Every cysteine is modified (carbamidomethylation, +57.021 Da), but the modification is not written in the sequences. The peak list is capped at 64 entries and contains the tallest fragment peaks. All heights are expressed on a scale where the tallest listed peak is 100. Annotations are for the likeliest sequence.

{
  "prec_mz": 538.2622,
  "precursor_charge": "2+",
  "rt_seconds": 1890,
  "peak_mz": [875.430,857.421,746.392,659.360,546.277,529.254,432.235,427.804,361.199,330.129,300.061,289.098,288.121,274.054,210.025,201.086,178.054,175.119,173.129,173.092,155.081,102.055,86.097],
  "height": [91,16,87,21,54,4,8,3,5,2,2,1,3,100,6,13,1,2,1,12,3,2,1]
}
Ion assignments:
m/z 175.12: y1+
m/z 361.20: y2+
m/z 432.24: y3+
m/z 546.28: y4+
m/z 659.36: y5+
m/z 746.39: y6+
m/z 875.43: y7+
m/z 201.09: b2+
m/z 330.13: b3+
m/z 857.42: y7-H2O+
m/z 173.09: a2+
m/z 529.25: precursor-H2O++
m/z 86.10: imm. L/I
m/z 102.06: imm. E
Top candidate: AEESINAWR (secure, 99%)
Molecular formula: C46H70N14O16; Calculated mass: 1074.5094 Da; Share of listed intensity explained: 72%; Cleavages seen: 7 of 8; Residues the ladder does not order: A1-E2

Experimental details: Enzymatic digestion was performed using trypsin. Instrument used: Q Exactive.